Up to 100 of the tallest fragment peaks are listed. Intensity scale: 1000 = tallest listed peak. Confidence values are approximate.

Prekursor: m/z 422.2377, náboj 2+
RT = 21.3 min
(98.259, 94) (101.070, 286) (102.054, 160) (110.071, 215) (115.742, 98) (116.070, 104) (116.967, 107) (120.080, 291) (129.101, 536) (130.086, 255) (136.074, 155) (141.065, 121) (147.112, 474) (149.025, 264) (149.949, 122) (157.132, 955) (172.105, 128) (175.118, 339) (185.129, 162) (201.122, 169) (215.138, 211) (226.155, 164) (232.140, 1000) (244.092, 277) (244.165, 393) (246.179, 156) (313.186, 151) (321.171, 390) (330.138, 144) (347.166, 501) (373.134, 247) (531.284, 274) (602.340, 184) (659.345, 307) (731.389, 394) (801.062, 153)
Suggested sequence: KPSDLAGR (very likely)
Modifications: none; Elemental formula: C35H62N12O12; Theoretical neutral mass: 842.4610 Da; Mass error: -0.2 ppm; Share of listed intensity explained: 19%; Backbone bonds with an ion: 4 of 7; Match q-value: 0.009; Order not fixed by the main ion series: K1-P2, D4-A6
Marked peaks: 175.118 = y1 | 226.155 = b2 | 232.140 = y2 | 313.186 = b3 | 531.284 = y5

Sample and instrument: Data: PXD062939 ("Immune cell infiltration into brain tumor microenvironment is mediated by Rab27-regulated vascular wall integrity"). Sample: Mus musculus. Experimental condition: genotype: Rab27a/b double heterozygous; time: 3 months of age. Proteolysis was carried out with trypsin. Measured on Orbitrap Fusion.